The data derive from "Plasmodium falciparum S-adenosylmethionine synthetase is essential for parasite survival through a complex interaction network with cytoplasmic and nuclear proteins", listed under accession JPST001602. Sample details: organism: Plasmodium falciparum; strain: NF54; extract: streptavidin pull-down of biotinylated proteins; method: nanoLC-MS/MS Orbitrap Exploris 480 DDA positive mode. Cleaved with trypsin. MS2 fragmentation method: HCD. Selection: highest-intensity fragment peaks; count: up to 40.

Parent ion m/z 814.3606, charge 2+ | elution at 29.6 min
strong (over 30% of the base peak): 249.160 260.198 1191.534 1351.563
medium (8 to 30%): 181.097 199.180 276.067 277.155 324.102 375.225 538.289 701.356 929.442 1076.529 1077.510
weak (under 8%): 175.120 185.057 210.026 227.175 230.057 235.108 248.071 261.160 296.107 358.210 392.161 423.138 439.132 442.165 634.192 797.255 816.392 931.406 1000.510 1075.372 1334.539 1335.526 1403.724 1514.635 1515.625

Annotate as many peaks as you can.
int C(cam)D-CO 248.071, a2 249.160, y2 260.198, int C(cam)D 276.067, b2 277.155, int YC(cam)-CO 296.107, int YC(cam) 324.102, y3 375.225, int NNY 392.161, int YC(cam)D 439.132, int YYD 442.165, y4 538.289, y5 701.356, y7 929.442, y9 1191.534, y10-NH3 1334.539, y10 1351.563, y11 1514.635

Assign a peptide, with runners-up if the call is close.
IYC(cam)DFNNYYDLK (confidence 99%)

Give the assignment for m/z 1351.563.
Ion y10 is the peak at m/z 1351.563: the last 10 residues (CDFNNYYDLK), charge 1+.

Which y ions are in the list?
y2, y3, y4, y5, y7, y9, y10 and y11.

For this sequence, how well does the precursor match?
The calculated value is m/z 814.3585, and the resulting error is +2.6 ppm.